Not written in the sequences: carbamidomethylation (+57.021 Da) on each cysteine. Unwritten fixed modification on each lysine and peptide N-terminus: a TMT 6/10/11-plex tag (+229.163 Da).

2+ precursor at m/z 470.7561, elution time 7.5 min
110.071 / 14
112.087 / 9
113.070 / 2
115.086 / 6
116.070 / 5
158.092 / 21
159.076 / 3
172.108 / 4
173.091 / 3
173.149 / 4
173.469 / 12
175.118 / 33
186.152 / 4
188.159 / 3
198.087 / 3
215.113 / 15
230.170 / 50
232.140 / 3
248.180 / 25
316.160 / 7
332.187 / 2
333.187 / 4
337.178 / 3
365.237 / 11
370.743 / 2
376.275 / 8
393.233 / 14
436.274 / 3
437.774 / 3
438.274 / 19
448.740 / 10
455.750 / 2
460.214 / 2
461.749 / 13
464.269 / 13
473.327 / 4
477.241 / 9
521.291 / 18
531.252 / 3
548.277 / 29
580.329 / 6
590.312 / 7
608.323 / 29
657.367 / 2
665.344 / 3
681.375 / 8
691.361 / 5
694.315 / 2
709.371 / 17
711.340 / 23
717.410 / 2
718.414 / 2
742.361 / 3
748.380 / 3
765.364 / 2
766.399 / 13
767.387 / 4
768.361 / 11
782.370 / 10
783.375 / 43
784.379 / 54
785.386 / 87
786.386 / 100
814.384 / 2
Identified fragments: whole tag at 230.17 | y1 at 175.12 | y6 at 548.28 | b4 at 608.32 | y1-NH3 at 158.09 | b3 at 521.29 | b5 at 709.37 | y2-NH3 at 215.11 | b1 at 393.23 | p-H2O++ at 461.75 | b2 at 464.27 | a1 at 365.24 | y5 at 477.24 | imm(R-NH3) at 112.09 | a5 at 681.38 | y3-NH3 at 316.16 | b4-H2O at 590.31 | a4 at 580.33 | b5-H2O at 691.36 | y3 at 333.19 | b6-H2O at 748.38 | y2 at 232.14 | y6-NH3 at 531.25 | a2 at 436.27 | y5-NH3 at 460.21
Rank 1: YAGSTGR
Chance of being right: 99%
Calculated mass: 939.4977 Da
Mass error: -0.0 ppm
Matched intensity: 40%
Cleavages seen: 6 of 6
Protein: Large ribosomal subunit protein uL22 (CTHT_0067970, G0SGY1)
Residues the ladder does not order: none

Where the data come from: Organism(s): Thermochaetoides thermophila. Mycelium ground in liquid nitrogen, phenol extraction, trypsin digestion, TMT-10plex labelling, high-pH reversed-phase fractionation; HILIC glycopeptide enrichment with PNGase F deglycosylation; nanoLC-MS/MS data-dependent acquisition on Orbitrap. Protein cleavage by trypsin. Fragmentation was carried out by HCD, with Q Exactive Plus as the instrument.